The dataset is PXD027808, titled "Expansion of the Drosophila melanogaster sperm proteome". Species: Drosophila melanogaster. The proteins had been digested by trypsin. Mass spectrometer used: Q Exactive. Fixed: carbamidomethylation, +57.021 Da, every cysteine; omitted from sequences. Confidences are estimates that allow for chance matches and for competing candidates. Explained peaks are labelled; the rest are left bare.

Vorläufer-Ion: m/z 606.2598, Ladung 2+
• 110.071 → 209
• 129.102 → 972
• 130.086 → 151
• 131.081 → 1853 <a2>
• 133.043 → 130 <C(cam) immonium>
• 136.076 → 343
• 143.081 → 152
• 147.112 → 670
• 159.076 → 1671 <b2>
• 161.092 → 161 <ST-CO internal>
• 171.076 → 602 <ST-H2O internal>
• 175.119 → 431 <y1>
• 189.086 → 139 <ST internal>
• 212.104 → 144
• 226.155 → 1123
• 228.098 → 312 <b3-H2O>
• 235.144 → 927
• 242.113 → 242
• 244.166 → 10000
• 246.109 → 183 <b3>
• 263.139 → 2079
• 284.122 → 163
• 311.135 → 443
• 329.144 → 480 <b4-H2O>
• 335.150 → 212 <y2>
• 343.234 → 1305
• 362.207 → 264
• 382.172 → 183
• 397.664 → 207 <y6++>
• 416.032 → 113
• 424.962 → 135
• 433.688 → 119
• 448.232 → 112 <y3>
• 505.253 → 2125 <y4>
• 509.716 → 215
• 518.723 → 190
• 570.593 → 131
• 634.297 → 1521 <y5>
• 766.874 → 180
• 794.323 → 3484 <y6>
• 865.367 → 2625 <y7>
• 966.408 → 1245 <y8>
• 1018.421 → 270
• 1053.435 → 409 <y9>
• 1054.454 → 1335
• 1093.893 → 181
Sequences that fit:
1. SASTACEGLCR, very strong, 99%
Molecular formula: C45H78N16O19S2; Theoretical neutral mass: 1210.5071 Da; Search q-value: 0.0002; Source protein: Dynein axonemal heavy chain 7 (Dhc36C, A0A6H2EJG3); Precursor neutral mass: 1210.505 Da; Stretches of unproven order: S1-A2